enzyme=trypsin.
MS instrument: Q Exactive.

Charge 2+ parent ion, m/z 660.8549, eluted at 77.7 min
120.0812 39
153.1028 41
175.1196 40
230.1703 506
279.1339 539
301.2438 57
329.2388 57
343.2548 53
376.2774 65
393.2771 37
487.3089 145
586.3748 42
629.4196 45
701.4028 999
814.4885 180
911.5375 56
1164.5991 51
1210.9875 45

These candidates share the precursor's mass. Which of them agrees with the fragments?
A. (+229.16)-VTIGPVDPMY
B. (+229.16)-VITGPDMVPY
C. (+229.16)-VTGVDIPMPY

C fits best.

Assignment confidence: 0.99
Peak labels: 279.1339 = y2 | 329.2388 = b1 | 487.3089 = b3 | 586.3748 = b4 | 701.4028 = b5 | 814.4885 = b6 | 911.5375 = b7 | 301.2438 = a1 | 230.1703 = whole tag